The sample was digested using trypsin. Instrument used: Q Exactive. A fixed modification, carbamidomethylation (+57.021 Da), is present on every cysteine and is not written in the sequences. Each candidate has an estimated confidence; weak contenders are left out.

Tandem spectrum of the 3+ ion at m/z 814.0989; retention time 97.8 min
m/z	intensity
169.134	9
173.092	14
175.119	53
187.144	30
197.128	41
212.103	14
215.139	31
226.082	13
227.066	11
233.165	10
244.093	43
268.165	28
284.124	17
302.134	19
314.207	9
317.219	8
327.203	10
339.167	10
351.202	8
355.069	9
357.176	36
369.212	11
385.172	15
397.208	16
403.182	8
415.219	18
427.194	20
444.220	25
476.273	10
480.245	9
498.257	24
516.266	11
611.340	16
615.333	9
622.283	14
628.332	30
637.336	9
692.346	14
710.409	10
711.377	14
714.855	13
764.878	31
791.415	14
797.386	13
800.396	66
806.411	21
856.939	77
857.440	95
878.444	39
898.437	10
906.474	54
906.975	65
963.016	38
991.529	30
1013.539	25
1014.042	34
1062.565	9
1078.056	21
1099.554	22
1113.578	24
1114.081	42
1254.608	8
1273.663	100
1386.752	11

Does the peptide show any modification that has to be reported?
Nope.

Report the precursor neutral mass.
Take the m/z, subtract 1.00728, multiply what remains by 3, and you get 2439.275 Da.

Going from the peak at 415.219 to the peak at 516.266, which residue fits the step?
The observed gap, 101.047, agrees with the residue mass of threonine (T), 101.048.

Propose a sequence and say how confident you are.
LTAETLVIATGDRPQYPGIPGDR - very strong, 99%

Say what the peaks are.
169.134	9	?
173.092	14	internal TA
175.119	53	y1
187.144	30	a2
197.128	41	b2-H2O
212.103	14	?
215.139	31	b2
226.082	13	?
227.066	11	?
233.165	10	?
244.093	43	?
268.165	28	b3-H2O
284.124	17	internal TAE-H2O
302.134	19	internal TAE
314.207	9	internal TLV
317.219	8	?
327.203	10	?
339.167	10	?
351.202	8	?
355.069	9	?
357.176	36	?
369.212	11	?
385.172	15	?
397.208	16	b4-H2O
403.182	8	internal TAET
415.219	18	b4
427.194	20	y4-NH3
444.220	25	y4
476.273	10	?
480.245	9	?
498.257	24	b5-H2O
516.266	11	b5
611.340	16	b6-H2O
615.333	9	?
622.283	14	?
628.332	30	y11^2
637.336	9	?
692.346	14	?
710.409	10	b7-H2O
711.377	14	y7
714.855	13	?
764.878	31	y14^2
791.415	14	?
797.386	13	?
800.396	66	y15^2
806.411	21	?
856.939	77	y16^2
857.440	95	y16^2 M+1
878.444	39	?
898.437	10	?
906.474	54	y17^2
906.975	65	y17^2 M+1
963.016	38	y18^2
991.529	30	?
1013.539	25	y19^2
1014.042	34	y19^2 M+1
1062.565	9	?
1078.056	21	y20^2
1099.554	22	y10
1113.578	24	y21^2
1114.081	42	y21^2 M+1
1254.608	8	?
1273.663	100	?
1386.752	11	?

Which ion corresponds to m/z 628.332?
mz=628.332; ion=y11^2; description=the last 11 residues (RPQYPGIPGDR), charge 2+

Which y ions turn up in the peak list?
y1, y4, y7, y10, y11, y14, y15, y16, y17, y18, y19, y20 and y21.

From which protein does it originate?
Thioredoxin reductase 1, cytoplasmic (LOC127358961, A0A8P4K6V0), residues 161 to 183.